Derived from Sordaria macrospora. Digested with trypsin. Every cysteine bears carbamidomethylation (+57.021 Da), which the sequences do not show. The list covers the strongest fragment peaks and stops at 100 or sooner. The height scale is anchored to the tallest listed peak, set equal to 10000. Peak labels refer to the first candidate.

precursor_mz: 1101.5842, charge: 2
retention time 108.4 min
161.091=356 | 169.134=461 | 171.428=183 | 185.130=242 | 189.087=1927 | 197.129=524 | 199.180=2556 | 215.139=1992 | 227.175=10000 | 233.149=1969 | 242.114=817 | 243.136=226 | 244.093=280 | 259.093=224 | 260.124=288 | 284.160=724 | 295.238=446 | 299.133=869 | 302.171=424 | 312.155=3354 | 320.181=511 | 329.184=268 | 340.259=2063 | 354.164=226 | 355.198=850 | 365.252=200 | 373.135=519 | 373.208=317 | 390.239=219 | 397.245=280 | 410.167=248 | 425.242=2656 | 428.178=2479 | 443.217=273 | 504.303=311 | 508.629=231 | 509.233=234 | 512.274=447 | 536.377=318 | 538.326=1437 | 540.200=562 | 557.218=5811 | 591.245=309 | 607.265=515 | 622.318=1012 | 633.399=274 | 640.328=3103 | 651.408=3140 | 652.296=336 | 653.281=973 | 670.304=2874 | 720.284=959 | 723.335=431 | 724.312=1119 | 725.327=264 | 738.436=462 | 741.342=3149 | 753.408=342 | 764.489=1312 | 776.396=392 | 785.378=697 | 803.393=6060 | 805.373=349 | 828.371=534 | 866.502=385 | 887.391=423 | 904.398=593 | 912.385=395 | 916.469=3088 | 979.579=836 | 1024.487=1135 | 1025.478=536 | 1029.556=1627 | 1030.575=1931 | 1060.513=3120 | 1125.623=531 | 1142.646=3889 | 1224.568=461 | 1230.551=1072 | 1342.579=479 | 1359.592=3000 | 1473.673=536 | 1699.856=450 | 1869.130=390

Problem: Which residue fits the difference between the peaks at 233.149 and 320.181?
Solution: The residue mass of serine (S) is 87.032, which matches the gap of 87.032.

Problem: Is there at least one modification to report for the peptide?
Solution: None.

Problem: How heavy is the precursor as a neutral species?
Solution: Using (m/z − 1.00728) × 2, the mass is 2201.154 Da.

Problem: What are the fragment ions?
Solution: 227.175 is b2 | 557.218 is PSNEE internal | 1142.646 is b10 | 312.155 is PVD internal | 651.408 is b6 | 1060.513 is y10 | 640.328 is PVDLSQ internal | 670.304 is PSNEEL internal | 199.180 is a2 | 428.178 is PSNE internal | 340.259 is b3 | 215.139 is y2-H2O | 233.149 is y2 | 764.489 is b7 | 299.133 is PSN internal | 979.579 is b9 | 242.114 is AST-H2O internal | 1125.623 is b10-NH3 | 373.135 is NEE internal | 320.181 is y3 | 512.274 is PVDLS internal | 302.171 is y3-H2O | 536.377 is b5 | 373.208 is y4-H2O | 504.303 is y5 | 260.124 is AST internal | 633.399 is b6-H2O | 329.184 is LSQ internal

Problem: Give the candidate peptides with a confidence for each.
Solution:
* ILIPVDLSQYPSNEELASTL: secure

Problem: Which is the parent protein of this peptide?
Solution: ATP citrate synthase (acl2, A0A8S8ZNP2), residues 171 to 190.